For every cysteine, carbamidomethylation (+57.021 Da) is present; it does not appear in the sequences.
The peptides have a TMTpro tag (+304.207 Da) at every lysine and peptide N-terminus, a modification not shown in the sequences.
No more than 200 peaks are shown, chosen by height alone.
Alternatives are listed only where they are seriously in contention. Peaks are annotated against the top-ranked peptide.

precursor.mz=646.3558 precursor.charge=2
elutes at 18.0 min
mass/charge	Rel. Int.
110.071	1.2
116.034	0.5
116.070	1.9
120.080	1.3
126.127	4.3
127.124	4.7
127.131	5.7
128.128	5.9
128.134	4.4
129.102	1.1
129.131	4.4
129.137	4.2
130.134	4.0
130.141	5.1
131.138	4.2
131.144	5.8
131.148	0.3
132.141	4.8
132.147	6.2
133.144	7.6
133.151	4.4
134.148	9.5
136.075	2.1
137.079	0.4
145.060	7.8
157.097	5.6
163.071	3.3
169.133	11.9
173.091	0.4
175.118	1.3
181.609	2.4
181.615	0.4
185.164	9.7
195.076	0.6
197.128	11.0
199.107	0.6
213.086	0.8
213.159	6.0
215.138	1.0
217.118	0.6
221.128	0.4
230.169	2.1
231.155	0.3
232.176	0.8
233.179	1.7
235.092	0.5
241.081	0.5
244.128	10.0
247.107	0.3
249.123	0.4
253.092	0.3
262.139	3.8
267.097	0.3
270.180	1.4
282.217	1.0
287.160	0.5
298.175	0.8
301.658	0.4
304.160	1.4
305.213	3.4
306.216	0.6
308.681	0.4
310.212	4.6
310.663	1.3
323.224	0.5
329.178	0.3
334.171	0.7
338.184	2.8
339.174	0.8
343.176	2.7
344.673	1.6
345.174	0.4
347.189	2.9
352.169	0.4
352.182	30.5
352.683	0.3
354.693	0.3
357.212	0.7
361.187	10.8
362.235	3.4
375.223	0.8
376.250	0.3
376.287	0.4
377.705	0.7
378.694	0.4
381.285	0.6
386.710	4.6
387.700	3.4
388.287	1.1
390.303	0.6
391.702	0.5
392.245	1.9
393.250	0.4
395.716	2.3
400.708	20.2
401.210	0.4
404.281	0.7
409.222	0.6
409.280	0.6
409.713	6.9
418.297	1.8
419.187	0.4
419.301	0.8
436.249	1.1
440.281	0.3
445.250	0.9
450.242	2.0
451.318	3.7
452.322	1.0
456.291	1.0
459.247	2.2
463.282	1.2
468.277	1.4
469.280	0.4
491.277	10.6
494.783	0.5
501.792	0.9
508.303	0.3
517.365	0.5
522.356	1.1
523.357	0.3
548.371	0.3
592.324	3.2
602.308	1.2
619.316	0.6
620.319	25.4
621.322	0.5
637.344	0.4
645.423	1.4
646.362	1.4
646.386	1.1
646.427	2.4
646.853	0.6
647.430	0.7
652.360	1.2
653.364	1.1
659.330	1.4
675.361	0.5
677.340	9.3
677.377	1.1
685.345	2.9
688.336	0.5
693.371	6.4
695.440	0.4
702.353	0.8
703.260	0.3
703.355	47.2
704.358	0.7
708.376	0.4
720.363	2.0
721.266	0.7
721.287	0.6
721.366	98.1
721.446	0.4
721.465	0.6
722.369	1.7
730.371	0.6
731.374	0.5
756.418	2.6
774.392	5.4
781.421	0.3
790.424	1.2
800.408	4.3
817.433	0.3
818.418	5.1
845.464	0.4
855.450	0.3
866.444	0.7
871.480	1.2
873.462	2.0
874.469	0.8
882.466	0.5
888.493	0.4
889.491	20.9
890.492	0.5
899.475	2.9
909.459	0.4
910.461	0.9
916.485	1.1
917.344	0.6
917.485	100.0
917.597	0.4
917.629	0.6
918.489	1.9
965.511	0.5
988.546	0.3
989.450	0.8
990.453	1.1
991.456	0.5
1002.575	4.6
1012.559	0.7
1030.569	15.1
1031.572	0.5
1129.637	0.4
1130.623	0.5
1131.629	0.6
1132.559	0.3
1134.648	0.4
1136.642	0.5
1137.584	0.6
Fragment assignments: y2 at 163.071; y3 at 262.139; y4 at 375.223; b1 at 362.235; b2 at 491.277; b3 at 620.319; b4 at 721.366; b5 at 818.418; b6 at 917.485; b7 at 1030.569; b8 at 1129.637; y2-18 at 145.060; y3-18 at 244.128; y4-18 at 357.212; b3-18 at 602.308; b4-18 at 703.355; b5-18 at 800.408; b6-18 at 899.475; b7-18 at 1012.559; a2 at 463.282; a3 at 592.324; a4 at 693.371; a5 at 790.424; a6 at 889.491; a7 at 1002.575; p-18(2+) at 637.344; internal-VG-28 at 129.102; internal-VG at 157.097; internal-PV-28 at 169.133; internal-VI-28 at 185.164; internal-PV at 197.128; internal-TP at 199.107; internal-VI at 213.159; internal-IVG at 270.180; internal-TPV at 298.175; internal-PVI at 310.212; internal-PVIV at 409.280; cleaved tag at 305.213; reporter at 126.127; reporter at 127.124; reporter at 127.131; reporter at 128.128; reporter at 128.134; reporter at 129.131; reporter at 129.137; reporter at 130.134; reporter at 130.141; reporter at 131.138; reporter at 131.144; reporter at 131.148; reporter at 132.141; reporter at 132.147; reporter at 133.144; reporter at 133.151; reporter at 134.148; cleaved tag 13C at 306.216; b3 13C at 621.322; b4-18 13C at 704.358; b4 13C at 722.369; a6 13C at 890.492; b6 13C at 918.489; b7 13C at 1031.572
Candidate: GEETPVIVGS
ID confidence: very high, 99%
PTMs: only the fixed ones; Elemental formula: C50[13C]7H95N11[15N]2O20; Calculated mass: 1290.6992 Da; Precursor error: -1.7 ppm; Share of listed intensity explained: 72%; Bond coverage: 8 of 9; Protein: Elongation factor Tu, mitochondrial (TUFM, P49411); Location: 213-222; Measured neutral mass: 1290.697 Da; Termini: one end was not made by the enzyme

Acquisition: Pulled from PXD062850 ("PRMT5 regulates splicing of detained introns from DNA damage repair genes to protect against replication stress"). Sample: Homo sapiens. Conditions of this sample: material: Merkel cell carcinoma cells. The protease here was trypsin. Data were collected with HCD fragmentation on Orbitrap Eclipse.